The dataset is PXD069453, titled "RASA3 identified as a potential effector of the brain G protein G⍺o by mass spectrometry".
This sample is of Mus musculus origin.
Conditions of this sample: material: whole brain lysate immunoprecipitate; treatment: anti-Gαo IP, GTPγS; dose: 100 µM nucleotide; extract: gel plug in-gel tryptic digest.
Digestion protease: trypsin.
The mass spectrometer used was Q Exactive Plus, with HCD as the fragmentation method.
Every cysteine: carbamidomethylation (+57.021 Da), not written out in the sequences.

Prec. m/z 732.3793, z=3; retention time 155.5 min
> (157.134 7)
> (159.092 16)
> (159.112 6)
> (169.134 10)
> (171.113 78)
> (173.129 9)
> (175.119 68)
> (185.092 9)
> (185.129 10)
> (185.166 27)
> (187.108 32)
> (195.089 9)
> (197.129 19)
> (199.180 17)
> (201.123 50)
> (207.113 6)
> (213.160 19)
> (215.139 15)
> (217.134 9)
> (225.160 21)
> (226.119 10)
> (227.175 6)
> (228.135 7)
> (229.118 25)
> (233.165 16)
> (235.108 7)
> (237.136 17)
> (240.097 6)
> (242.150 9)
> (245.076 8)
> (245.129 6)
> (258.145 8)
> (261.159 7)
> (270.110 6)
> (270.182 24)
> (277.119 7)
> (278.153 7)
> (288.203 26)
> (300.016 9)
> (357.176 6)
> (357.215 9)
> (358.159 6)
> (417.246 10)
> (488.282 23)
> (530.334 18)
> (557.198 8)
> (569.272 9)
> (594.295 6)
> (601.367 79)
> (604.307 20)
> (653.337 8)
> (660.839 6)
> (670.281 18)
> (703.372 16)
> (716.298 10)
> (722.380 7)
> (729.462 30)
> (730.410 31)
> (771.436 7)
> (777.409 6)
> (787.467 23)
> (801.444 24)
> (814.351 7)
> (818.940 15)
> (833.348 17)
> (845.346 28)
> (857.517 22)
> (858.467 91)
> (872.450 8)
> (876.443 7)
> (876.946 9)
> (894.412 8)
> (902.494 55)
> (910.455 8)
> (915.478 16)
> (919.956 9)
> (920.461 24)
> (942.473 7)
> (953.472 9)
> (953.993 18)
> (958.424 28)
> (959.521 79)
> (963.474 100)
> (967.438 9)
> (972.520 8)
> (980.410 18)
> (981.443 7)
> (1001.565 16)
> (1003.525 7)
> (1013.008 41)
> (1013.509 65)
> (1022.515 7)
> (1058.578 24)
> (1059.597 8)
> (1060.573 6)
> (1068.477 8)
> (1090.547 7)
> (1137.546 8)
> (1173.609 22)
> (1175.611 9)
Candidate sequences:
1. GLVSSDELAKDVTGAEALLER plus a sodium ion in place of a proton (+21.982 Da), site not determined, 0.90
Protein's organism: Mus musculus | Observed mass: 2194.116 Da
Peak identities: 157.134: int(LA-CO), 159.112: int(VS-CO), 171.113: b2, 173.129: int(VT-CO), 175.119: y1, 185.129: int(LA), 185.166: int(LV-CO), 187.108: int(VS), 199.180: int(LL-CO), 201.123: int(VT), 213.160: int(LV), 227.175: int(LL), 258.145: int(VTG), 270.182: b3, 357.215: b4, 417.246: y3, 530.334: y4, 569.272: b11++, 601.367: y5, 730.410: y6, 801.444: y7, 818.940: y15++, 858.467: y8, 876.443: y16++, 876.946: y16++ iso1, 894.412: b9, 919.956: y17++, 959.521: y9, 963.474: y18++, 1013.008: y19++, 1013.509: y19++ iso1, 1022.515: b10, 1058.578: y10, 1137.546: b11, 1173.609: y11